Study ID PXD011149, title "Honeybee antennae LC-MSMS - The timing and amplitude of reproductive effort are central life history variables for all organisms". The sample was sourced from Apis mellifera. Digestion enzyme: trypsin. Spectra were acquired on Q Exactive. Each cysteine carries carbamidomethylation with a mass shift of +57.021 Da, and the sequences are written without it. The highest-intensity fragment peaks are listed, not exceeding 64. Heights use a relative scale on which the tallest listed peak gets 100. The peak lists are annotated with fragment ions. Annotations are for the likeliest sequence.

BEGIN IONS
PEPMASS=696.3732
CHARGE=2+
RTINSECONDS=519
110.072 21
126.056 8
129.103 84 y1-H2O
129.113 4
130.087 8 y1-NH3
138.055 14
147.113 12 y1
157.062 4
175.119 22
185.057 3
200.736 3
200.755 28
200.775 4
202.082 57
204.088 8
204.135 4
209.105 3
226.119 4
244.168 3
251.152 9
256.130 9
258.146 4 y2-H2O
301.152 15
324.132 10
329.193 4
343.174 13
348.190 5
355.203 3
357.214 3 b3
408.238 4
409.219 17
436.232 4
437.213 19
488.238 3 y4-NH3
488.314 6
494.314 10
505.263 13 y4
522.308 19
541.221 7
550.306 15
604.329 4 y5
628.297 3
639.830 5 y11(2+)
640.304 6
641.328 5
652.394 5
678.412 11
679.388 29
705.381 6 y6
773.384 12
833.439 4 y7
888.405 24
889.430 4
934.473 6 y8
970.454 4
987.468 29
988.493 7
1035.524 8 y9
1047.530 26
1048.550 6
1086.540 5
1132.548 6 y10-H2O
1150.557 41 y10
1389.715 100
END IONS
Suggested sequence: IKDTTQTVQTEK
Estimated confidence: very likely, 90%
Modifications: none
Molecular formula: C58H102N16O23
Precursor error: +1.1 ppm
Bonds covered: 9 of 11
Species: Apis mellifera
Order not fixed by the main ion series: Q9-E11